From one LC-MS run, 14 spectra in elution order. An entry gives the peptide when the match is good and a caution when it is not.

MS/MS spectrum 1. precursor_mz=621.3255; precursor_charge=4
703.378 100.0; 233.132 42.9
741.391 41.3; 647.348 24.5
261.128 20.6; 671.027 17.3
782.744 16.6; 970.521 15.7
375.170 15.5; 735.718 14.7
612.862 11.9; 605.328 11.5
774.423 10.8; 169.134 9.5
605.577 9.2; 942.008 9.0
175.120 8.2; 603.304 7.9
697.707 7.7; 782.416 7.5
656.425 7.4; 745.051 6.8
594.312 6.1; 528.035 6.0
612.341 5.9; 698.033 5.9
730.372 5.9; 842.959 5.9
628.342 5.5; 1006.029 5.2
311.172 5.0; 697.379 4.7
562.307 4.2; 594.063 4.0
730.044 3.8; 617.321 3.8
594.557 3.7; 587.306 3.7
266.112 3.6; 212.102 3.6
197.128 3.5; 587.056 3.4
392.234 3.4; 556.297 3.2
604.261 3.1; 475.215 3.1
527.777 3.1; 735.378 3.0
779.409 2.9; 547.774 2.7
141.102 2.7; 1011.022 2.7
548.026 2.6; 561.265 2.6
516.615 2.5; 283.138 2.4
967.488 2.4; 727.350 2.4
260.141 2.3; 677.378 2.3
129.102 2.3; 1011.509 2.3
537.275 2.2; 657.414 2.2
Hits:
1. M[Oxidation]INPAGPTHGHEIRPSDGKAPKR: 0.99
Theoretical neutral mass: 2481.2659 Da | Share of listed intensity explained: 68% | Bonds covered: 12 of 22 | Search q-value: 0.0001 | Protein: H(2)/formate:CoB-CoM heterodisulfide,ferredoxin reductase subunit A (hdrA, Q6LWL2)
Marked peaks:
175.120	y1
656.425	y6
612.862	y11++
677.378	y12++
774.423	y14++
516.615	y14+++
842.959	y15++
562.307	y15+++
942.008	y17++
628.342	y17+++
970.521	y18++
647.348	y18+++
1006.029	y19++
671.027	y19+++
703.378	y20+++
741.391	y21+++
556.297	y21++++
261.128	b2
375.170	b3
727.350	b21+++
197.128	b2-CH4SO
311.172	b3-CH4SO
233.132	a2
605.328	parent-CH4SO++++
212.102	internal-NP
605.577	parent-CH4SO++++ isotope

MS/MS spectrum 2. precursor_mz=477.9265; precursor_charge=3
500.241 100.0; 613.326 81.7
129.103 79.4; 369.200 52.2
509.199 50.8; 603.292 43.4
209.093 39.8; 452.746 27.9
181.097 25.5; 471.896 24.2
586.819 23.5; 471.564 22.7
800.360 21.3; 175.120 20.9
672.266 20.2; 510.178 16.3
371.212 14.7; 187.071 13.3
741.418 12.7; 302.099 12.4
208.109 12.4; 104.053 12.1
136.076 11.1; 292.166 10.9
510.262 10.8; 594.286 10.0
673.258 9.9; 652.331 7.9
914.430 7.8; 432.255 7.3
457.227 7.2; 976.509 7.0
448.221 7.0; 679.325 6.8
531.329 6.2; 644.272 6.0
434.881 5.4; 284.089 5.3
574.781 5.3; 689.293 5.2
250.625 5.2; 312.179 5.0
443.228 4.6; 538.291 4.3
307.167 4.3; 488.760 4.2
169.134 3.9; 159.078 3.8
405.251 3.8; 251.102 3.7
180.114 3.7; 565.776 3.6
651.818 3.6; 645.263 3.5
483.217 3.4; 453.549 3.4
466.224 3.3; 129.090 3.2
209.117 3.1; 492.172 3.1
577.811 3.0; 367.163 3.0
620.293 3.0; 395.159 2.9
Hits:
1. KMPVDSDKVGISR: 0.90
Theoretical neutral mass: 1430.7551 Da | Share of listed intensity explained: 10% | Bonds covered: 7 of 12 | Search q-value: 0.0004 | Protein: Chromosome partition protein Smc (smc1, Q6LXF4)
Marked peaks:
175.120	y1
432.255	y4
531.329	y5
976.509	y9
488.760	y9++
538.291	y10++
586.819	y11++
652.331	y12++
577.811	y11-H2O++
104.053	immonium M

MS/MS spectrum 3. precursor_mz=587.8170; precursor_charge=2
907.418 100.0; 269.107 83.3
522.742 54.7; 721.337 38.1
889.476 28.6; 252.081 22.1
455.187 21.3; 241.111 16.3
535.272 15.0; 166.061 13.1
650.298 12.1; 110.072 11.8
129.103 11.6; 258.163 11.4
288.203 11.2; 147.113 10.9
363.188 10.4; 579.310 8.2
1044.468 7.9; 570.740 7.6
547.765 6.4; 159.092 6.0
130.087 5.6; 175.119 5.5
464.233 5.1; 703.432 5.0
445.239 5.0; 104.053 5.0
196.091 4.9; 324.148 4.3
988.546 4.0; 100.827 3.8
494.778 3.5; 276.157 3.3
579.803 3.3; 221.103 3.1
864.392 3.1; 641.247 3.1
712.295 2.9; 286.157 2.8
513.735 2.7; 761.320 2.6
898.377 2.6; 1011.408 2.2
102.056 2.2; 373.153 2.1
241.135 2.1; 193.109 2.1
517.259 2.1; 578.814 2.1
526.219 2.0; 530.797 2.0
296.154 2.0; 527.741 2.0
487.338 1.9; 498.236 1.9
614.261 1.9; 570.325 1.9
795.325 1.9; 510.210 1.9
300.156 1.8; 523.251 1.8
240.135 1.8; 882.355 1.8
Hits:
1. WVGESEKAIR: 0.90
Theoretical neutral mass: 1173.6142 Da | Share of listed intensity explained: 15% | Bonds covered: 5 of 9 | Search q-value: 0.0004 | Protein: CDC48 cell division cycle protein family member (MMP0176, Q6M0U2)
Marked peaks:
175.119	y1
288.203	y2
487.338	y4
889.476	y8
445.239	y8++
988.546	y9
494.778	y9++
286.157	b2
258.163	a2
578.814	parent-H2O++
579.310	parent-NH3++
102.056	immonium E
159.092	immonium W
Apparently also in the isolation window: MHWADATSEK, charge 2, m/z 588.26; its peaks: y1 147.113, b2 269.107, y2 276.157, y3 363.188, b3 455.187, y5 535.272, y6 650.298, y7 721.337, y8 907.418

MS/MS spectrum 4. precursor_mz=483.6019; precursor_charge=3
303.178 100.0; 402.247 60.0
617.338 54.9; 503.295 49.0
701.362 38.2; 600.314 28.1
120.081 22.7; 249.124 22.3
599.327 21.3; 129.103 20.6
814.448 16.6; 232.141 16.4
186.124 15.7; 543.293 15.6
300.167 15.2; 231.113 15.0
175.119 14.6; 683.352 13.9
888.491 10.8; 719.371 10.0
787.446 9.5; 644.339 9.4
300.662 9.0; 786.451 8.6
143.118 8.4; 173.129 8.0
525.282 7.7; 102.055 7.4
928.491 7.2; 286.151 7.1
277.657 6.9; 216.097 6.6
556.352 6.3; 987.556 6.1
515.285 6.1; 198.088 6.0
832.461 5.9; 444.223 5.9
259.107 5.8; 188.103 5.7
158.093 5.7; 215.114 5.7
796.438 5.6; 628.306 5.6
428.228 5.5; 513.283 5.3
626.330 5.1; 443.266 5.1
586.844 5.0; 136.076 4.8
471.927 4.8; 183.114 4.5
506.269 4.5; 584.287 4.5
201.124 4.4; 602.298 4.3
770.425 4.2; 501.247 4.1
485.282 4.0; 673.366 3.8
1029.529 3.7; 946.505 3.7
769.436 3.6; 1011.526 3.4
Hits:
1. EFGKVTGINTVAGR: 0.99
Theoretical neutral mass: 1447.7783 Da | Share of listed intensity explained: 80% | Bonds covered: 11 of 13 | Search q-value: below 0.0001 | Protein: Small ribosomal subunit protein uS2 (rps2, Q6LZG2)
Marked peaks:
175.119	y1
232.141	y2
303.178	y3
402.247	y4
503.295	y5
617.338	y6
787.446	y8
888.491	y9
987.556	y10
586.844	y12++
719.371	b7
832.461	b8
946.505	b9
158.093	y1-NH3
215.114	y2-NH3
286.151	y3-NH3
485.282	y5-H2O
599.327	y6-H2O
600.314	y6-NH3
300.167	y6-H2O++
300.662	y6-NH3++
769.436	y8-H2O
259.107	b2-H2O
444.223	b4-H2O
543.293	b5-H2O
644.339	b6-H2O
701.362	b7-H2O
814.448	b8-H2O
928.491	b9-H2O
1029.529	b10-H2O
102.055	a1
249.124	a2
173.129	internal-VT-CO
183.114	internal-VT-H2O
186.124	internal-GK
188.103	internal-NT-CO
198.088	internal-NT-H2O
201.124	internal-VT
216.097	internal-NT
120.081	immonium F

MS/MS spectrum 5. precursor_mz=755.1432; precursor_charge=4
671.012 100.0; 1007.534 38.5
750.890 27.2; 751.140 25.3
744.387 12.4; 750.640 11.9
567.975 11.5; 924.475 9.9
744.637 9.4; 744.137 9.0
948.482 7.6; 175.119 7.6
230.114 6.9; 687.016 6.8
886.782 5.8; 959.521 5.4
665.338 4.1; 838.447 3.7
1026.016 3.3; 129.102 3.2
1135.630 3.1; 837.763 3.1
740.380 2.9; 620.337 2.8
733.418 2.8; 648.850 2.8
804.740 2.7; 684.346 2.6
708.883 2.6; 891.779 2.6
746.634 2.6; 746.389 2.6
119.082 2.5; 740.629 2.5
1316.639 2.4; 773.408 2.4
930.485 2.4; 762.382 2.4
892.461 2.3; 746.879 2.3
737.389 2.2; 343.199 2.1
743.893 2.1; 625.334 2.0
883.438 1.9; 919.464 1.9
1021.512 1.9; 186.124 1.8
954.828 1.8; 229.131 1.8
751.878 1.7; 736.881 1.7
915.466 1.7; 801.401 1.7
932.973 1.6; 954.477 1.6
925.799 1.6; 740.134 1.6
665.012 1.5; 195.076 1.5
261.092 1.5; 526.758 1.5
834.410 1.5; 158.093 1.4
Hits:
1. TQLFVFRDHGDREMGLRPELTSSVAR: 0.90
Theoretical neutral mass: 3016.5301 Da | Share of listed intensity explained: 70% | Bonds covered: 11 of 25 | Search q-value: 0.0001 | Protein: Histidine--tRNA ligase (hisS, P60921)
Marked peaks:
175.119	y1
620.337	y6
733.418	y7
959.521	y9
708.883	y13++
773.408	y14++
567.975	y15+++
671.012	y18+++
892.461	y23+++
230.114	b2
343.199	b3
1007.534	b8
1316.639	b11
736.881	b12++
801.401	b13++
687.016	b17+++
762.382	b19+++
891.779	b23+++
948.482	b25+++
158.093	y1-NH3
229.131	y2-NH3
1021.512	b17-NH3++
750.640	parent-H2O++++
750.890	parent-NH3++++
261.092	internal-EM
737.389	b12++ isotope
751.140	parent-NH3++++ isotope

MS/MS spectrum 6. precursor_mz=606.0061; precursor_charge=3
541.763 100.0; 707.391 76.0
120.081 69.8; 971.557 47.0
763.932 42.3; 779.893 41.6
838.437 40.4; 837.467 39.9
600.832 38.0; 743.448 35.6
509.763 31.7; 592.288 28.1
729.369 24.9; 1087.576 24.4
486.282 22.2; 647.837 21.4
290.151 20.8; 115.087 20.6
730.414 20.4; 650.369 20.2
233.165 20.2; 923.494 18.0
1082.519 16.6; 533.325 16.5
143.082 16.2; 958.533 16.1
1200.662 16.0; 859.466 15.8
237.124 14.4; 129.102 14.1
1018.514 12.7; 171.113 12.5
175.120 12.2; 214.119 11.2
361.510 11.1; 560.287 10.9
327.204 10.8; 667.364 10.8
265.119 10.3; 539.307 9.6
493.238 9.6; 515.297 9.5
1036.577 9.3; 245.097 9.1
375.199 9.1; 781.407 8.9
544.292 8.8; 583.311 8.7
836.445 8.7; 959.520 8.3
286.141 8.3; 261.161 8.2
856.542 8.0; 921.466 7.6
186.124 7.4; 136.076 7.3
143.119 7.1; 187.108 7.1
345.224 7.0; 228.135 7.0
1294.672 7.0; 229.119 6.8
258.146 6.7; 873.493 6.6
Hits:
1. AAFLNVIEVESKDRPK: 0.99
Theoretical neutral mass: 1814.9890 Da | Share of listed intensity explained: 37% | Bonds covered: 9 of 15 | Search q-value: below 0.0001 | Protein: Rhodopsin-like GPCR superfamily:Beta-lactamase-like (MMP0431, Q6M041)
Marked peaks:
515.297	y4
859.466	y7
958.533	y8
1087.576	y9
544.292	y9++
1200.662	y10
600.832	y10++
650.369	y11++
707.391	y12++
763.932	y13++
837.467	y14++
143.082	b2
290.151	b3
129.102	y1-H2O
115.087	a2
327.204	internal-LNV
120.081	immonium F
Apparently also in the isolation window: AGIKYPLIDVAVTPM[Oxidation]GNGAGHAVR, charge 4, m/z 606.58; its peaks: y1 175.120, y3 345.224, y5 539.307, y7 667.364, b7 743.448, y8 781.407, b9 971.557, y11 1082.519

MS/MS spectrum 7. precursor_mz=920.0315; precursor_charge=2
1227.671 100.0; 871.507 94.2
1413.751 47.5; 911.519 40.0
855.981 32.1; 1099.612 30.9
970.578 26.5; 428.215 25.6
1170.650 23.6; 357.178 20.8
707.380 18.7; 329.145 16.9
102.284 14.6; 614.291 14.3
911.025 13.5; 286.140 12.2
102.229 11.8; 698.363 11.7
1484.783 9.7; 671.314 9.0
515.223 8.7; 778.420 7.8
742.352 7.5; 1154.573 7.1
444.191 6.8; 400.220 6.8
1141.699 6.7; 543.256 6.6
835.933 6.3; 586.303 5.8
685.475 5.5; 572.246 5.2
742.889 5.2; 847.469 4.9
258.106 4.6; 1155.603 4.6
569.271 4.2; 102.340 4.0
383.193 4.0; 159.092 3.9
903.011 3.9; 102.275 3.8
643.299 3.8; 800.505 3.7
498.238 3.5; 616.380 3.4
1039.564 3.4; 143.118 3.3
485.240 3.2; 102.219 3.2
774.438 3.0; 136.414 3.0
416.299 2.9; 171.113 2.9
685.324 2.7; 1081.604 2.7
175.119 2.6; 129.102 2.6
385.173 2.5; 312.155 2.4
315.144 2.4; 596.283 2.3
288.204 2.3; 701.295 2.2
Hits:
1. NGVGRVDIVEDRVLGLK: 0.60
Marked peaks:
685.475	y6
800.505	y7
1141.699	y10
698.363	b7
1039.564	b10
129.102	y1-H2O
911.025	parent-H2O++
911.519	parent-NH3++
Apparently also in the isolation window: AVDAAWGAEVPSAAEKLR, charge 2, m/z 920.99; its peaks: b2 171.113, y1 175.119, b3 286.140, y2 288.204, b4 357.178, y3 416.299, b5 428.215, y5 616.380, b7 671.314, b8 742.352, y8 871.507, y9 970.578, y10 1099.612, y11 1170.650, y12 1227.671, y13 1413.751

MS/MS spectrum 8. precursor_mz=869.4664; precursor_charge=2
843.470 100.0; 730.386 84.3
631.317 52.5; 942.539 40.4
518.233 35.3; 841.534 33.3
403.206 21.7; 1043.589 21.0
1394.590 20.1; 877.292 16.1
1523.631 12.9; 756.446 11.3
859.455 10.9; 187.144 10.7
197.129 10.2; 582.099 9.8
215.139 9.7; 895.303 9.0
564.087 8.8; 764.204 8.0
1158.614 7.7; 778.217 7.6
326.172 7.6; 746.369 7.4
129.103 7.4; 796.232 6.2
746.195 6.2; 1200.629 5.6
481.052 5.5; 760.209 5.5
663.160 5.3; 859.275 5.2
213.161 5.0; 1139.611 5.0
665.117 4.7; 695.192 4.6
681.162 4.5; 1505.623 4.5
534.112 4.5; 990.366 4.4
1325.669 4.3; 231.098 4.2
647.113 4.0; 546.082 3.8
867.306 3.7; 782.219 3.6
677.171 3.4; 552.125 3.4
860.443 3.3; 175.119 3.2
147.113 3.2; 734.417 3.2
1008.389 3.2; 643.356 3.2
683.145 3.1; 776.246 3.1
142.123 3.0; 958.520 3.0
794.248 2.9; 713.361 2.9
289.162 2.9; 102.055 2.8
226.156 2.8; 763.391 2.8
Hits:
1. IVEAWGGEFKFEVVK: 0.90
Theoretical neutral mass: 1736.9138 Da | Share of listed intensity explained: 4% | Bonds covered: 4 of 14 | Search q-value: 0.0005 | Protein: tRNA (cytidine(56)-2'-O)-methyltransferase (MMP1425, Q6LXC7)
Marked peaks:
147.113	y1
1139.611	y10
763.391	y13++
213.161	b2
713.361	b7
129.103	y1-H2O
102.055	immonium E
Apparently also in the isolation window: TTDELPKPSPNLINQVIGQDEAVK, charge 3, m/z 869.47; its peaks: y7 746.369, y8 859.455, y9 958.520, y11 1200.629

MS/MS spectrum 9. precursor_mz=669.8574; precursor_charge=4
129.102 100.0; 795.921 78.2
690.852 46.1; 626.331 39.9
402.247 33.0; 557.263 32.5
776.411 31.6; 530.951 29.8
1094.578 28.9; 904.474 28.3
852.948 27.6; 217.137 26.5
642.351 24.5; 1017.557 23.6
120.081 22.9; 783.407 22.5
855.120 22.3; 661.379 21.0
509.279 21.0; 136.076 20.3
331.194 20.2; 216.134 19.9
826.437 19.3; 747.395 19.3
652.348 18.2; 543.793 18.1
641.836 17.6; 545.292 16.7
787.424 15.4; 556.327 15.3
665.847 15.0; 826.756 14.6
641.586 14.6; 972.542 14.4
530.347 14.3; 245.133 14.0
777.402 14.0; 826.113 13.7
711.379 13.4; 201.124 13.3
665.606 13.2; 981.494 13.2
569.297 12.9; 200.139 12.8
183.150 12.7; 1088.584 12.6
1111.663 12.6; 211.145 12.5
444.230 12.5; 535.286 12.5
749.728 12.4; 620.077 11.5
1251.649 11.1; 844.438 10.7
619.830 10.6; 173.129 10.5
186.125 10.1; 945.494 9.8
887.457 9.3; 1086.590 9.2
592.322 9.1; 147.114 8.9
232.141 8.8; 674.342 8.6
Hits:
1. ISKTDLEGKNPLEYALQDMKGIGR: 0.99
Theoretical neutral mass: 2675.3953 Da | Share of listed intensity explained: 69% | Bonds covered: 20 of 23 | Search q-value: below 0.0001 | Protein: Small ribosomal subunit protein uS13 (rps13, Q6LXN1)
Marked peaks:
232.141	y2
402.247	y4
530.347	y5
661.379	y6
331.194	y6++
776.411	y7
904.474	y8
1017.557	y9
509.279	y9++
1088.584	y10
1251.649	y11
626.331	y11++
690.852	y12++
747.395	y13++
795.921	y14++
530.951	y14+++
852.948	y15++
945.494	y17++
711.379	y19+++
749.728	y20+++
783.407	y21+++
826.113	y22+++
619.830	y22++++
855.120	y23+++
641.586	y23++++
201.124	b2
545.292	b5
787.424	b7
844.438	b8
972.542	b9
1086.590	b10
543.793	b10++
592.322	b11++
887.457	y8-NH3
444.230	y8-NH3++
826.437	b8-H2O
535.286	b10-NH3++
173.129	a2
665.606	parent-NH3++++
183.150	internal-PL-CO
186.125	internal-GK
211.145	internal-PL
216.134	internal-SK
136.076	immonium Y
620.077	y22++++ isotope
641.836	y23++++ isotope

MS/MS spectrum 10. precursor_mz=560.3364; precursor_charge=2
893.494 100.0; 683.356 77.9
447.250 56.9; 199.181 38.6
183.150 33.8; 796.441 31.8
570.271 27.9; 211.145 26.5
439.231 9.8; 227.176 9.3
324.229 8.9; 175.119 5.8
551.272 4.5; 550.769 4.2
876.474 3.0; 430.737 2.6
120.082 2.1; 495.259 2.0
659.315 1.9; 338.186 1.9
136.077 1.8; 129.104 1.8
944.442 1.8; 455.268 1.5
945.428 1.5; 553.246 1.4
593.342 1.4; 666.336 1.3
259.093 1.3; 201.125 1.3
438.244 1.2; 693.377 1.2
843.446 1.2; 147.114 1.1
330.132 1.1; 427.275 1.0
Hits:
1. IIPLLMTYR: 0.99
Theoretical neutral mass: 1118.6522 Da | Share of listed intensity explained: 93% | Bonds covered: 7 of 8 | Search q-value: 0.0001 | Protein: Diadenylate cyclase (dacZ, Q6LX73)
Marked peaks:
175.119	y1
338.186	y2
439.231	y3
570.271	y4
683.356	y5
796.441	y6
893.494	y7
447.250	y7++
227.176	b2
324.229	b3
553.246	y4-NH3
666.336	y5-NH3
876.474	y7-NH3
438.244	y7-H2O++
199.181	a2
183.150	internal-IP-CO
211.145	internal-IP
455.268	internal-PLLM
136.077	immonium Y

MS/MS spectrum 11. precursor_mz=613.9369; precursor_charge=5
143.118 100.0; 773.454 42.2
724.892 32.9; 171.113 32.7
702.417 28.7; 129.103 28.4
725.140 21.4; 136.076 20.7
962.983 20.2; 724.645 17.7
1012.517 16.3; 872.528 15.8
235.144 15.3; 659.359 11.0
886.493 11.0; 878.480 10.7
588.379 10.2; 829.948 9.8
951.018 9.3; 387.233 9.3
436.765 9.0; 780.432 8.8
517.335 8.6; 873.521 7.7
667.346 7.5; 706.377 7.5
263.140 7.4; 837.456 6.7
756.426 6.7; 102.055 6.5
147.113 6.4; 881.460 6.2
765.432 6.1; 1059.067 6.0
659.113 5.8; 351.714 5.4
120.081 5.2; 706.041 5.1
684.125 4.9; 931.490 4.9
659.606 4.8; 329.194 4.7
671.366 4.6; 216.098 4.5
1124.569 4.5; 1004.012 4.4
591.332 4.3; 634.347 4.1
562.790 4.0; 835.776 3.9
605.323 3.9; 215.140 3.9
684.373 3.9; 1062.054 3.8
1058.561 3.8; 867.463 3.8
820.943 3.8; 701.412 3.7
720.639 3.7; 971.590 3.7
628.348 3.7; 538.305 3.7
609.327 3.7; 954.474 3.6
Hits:
1. AVYVKFEISQELEEKTAEVVANAEKIK: 0.99
Theoretical neutral mass: 3064.6332 Da | Share of listed intensity explained: 67% | Bonds covered: 16 of 26 | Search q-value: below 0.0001 | Protein: Large ribosomal subunit protein eL8 (rpl7ae, P62426)
Marked peaks:
147.113	y1
517.335	y4
588.379	y5
702.417	y6
351.714	y6++
773.454	y7
387.233	y7++
872.528	y8
436.765	y8++
971.590	y9
765.432	y14++
829.948	y15++
886.493	y16++
591.332	y16+++
951.018	y17++
634.347	y17+++
1058.561	y19++
706.041	y19+++
835.776	y22+++
878.480	y23+++
171.113	b2
837.456	b7
129.103	y1-H2O
756.426	y7-NH3
628.348	y12-NH3++
820.943	y15-H2O++
143.118	a2
216.098	internal-SQ
235.144	internal-VY-CO
263.140	internal-VY
538.305	internal-YVKF
102.055	immonium E
120.081	immonium F
136.076	immonium Y
706.377	y19+++ isotope
1059.067	y19++ isotope

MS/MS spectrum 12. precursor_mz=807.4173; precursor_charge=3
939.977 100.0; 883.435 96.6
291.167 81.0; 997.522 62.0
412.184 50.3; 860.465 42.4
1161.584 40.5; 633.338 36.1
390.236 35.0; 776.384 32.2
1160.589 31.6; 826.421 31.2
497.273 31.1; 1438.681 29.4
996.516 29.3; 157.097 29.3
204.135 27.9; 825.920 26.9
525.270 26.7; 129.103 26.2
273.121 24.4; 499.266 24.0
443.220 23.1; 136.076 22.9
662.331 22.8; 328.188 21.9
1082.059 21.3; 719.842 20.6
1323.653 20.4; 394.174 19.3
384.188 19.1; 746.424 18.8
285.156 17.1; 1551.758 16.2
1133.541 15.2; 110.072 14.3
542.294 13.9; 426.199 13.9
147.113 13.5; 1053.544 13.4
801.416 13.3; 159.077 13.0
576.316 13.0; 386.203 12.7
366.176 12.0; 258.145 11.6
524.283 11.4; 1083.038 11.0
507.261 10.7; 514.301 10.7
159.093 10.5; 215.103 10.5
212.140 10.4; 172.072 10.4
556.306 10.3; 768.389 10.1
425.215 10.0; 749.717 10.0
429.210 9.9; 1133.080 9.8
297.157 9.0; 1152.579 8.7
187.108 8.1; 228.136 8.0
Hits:
1. VGTGNLIDVLDYYHNLGWVSGK: 0.99
Theoretical neutral mass: 2419.2172 Da | Share of listed intensity explained: 86% | Bonds covered: 20 of 21 | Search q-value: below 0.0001 | Protein: Flagella accessory protein D (flaD, Q6LWN9)
Marked peaks:
147.113	y1
204.135	y2
291.167	y3
390.236	y4
576.316	y5
633.338	y6
746.424	y7
860.465	y8
997.522	y9
499.266	y9++
1160.589	y10
1323.653	y11
662.331	y11++
1438.681	y12
719.842	y12++
1551.758	y13
776.384	y13++
825.920	y14++
883.435	y15++
939.977	y16++
996.516	y17++
1053.544	y18++
1082.059	y19++
157.097	b2
258.145	b3
429.210	b5
542.294	b6
187.108	y2-NH3
1152.579	y21-NH3++
297.157	b4-H2O
412.184	b5-NH3
524.283	b6-H2O
525.270	b6-NH3
129.103	a2
514.301	a6
801.416	parent-H2O+++
159.077	internal-GT
172.072	internal-GN
215.103	internal-DV
228.136	internal-NL
273.121	internal-TGN
285.156	internal-GNL
328.188	internal-IDV
386.203	internal-TGNL
110.072	immonium H
136.076	immonium Y
159.093	immonium W
826.421	y14++ isotope
1161.584	y10 isotope

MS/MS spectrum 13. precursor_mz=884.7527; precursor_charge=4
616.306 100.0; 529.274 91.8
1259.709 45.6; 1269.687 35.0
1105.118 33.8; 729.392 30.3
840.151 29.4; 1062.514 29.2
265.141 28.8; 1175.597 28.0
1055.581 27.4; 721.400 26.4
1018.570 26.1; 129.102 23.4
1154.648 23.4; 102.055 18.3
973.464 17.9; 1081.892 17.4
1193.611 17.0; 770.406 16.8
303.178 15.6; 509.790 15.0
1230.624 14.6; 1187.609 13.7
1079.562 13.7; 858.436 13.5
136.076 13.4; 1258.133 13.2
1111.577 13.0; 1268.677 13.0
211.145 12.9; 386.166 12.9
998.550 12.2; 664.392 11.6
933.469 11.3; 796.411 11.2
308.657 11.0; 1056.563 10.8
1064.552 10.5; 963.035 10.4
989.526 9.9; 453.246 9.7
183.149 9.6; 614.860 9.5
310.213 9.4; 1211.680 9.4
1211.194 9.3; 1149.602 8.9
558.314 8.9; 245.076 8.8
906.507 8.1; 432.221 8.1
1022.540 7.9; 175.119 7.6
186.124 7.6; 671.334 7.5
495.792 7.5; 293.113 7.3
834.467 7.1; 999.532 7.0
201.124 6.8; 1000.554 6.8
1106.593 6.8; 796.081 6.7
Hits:
1. GHKIEGVPSLPLVVNAEFESLVKTKEVLEVFK: 0.90
Theoretical neutral mass: 3534.9702 Da | Share of listed intensity explained: 33% | Bonds covered: 9 of 31 | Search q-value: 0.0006 | Protein: Large ribosomal subunit protein uL4 (rpl4, P60846)
Marked peaks:
963.035	y16++
998.550	y17++
1055.581	y18++
1105.118	y19++
1154.648	y20++
1211.194	y21++
1259.709	y22++
840.151	y22+++
721.400	b7
453.246	b9++
1018.570	b10
509.790	b10++
558.314	b11++
614.860	b12++
664.392	b13++
129.102	y1-H2O
1000.554	b10-H2O
1211.680	b12-NH3
310.213	internal-PLV
102.055	immonium E
Apparently also in the isolation window: GKLENEVYEIPYEQDFKIALLKLHSMGADIDELSPEQR, charge 5, m/z 884.45; its peaks: y1 175.119, b2 186.124, y2 303.178, y3 432.221, y4 529.274, y5 616.306, b6 671.334, y6 729.392, b7 770.406, y7 858.436, b8 933.469, y8 973.464, b9 1062.514, b10 1175.597

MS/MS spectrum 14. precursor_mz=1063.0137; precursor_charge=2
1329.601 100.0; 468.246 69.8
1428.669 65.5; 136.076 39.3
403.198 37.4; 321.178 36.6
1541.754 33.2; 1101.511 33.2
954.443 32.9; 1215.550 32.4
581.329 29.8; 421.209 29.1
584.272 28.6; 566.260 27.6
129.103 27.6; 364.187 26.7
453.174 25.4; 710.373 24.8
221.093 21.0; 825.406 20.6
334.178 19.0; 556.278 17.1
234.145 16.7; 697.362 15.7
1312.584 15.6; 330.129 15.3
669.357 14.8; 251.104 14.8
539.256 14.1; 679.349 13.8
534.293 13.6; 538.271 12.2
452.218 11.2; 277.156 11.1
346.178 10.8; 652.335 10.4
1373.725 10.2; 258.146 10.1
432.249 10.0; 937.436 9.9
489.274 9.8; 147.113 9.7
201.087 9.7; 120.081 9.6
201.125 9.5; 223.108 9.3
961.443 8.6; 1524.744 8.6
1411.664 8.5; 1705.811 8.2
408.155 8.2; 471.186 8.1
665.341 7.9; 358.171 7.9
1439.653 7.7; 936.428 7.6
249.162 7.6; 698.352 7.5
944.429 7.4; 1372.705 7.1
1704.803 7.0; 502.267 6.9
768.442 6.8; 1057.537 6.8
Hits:
1. YGLSYLVNNFEDEIFSSK: 0.50
2. YGLSYLVNNFEDELFSSK: 0.50
The I/L forms fit the peaks equally well.
Marked peaks for the first candidate:
147.113	y1
234.145	y2
321.178	y3
468.246	y4
581.329	y5
710.373	y6
825.406	y7
954.443	y8
1101.511	y9
1215.550	y10
1329.601	y11
1428.669	y12
1541.754	y13
1704.803	y14
221.093	b2
334.178	b3
421.209	b4
584.272	b5
697.362	b6
129.103	y1-H2O
936.428	y8-H2O
1312.584	y11-NH3
403.198	b4-H2O
566.260	b5-H2O
679.349	b6-H2O
556.278	a5
669.357	a6
201.125	internal-LS
223.108	internal-SY-CO
249.162	internal-YL-CO
251.104	internal-SY
258.146	internal-GLS
277.156	internal-YL
346.178	internal-LSY-H2O
364.187	internal-LSY
120.081	immonium F
136.076	immonium Y
1705.811	y14 isotope

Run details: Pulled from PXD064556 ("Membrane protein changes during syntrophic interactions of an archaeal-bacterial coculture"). Species in the dataset: Nitratidesulfovibrio vulgaris str. Hildenborough and Methanococcus maripaludis S2. Experimental condition: treatment: monoculture; material: whole cells; medium: CCMA medium, anaerobic, 37 °C; time: stationary phase. Cleavage enzyme: trypsin. MS/MS on Orbitrap Exploris 480, fragmentation by HCD.